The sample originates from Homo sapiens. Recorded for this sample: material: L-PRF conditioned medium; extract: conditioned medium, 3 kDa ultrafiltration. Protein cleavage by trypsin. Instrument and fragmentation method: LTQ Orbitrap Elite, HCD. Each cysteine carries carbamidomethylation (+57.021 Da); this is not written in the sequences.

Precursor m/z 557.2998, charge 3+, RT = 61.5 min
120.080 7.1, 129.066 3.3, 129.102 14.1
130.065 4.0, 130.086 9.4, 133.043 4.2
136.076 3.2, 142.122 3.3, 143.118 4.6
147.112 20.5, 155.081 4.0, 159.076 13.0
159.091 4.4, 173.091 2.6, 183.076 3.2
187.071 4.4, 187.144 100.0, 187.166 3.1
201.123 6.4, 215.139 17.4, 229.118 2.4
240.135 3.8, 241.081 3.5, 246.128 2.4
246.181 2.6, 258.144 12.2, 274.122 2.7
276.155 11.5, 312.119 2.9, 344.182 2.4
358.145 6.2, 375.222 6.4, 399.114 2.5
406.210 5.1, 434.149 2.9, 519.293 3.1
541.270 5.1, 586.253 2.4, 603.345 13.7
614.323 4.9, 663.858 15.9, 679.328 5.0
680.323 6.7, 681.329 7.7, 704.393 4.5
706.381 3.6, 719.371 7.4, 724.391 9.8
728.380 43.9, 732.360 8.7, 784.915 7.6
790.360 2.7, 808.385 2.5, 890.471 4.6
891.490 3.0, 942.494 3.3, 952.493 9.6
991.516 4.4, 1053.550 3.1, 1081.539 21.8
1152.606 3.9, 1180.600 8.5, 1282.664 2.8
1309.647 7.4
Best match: TLEVERPLPMEVEK 99%
Elemental formula: C73H124N18O24S
Matched intensity: 49%
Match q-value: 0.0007
From protein: Hepatoma-derived growth factor (HDGF, P51858)
Location: 184-197
Cleavage: one end was not made by the enzyme
Ion assignments:
147.11  y1+
276.16  y2+
375.22  y3+
732.36  y6+
942.49  y8+
614.32  y10++
663.86  y11++
784.92  y13++
215.14  b2+
344.18  b3+
129.10  y1-H2O+
130.09  y1-NH3+
258.14  y2-H2O+
719.37  y12-H2O++
187.14  a2+
201.12  int(EV-CO)
229.12  int(EV)
358.15  int(PME)
586.25  int(PMEVE)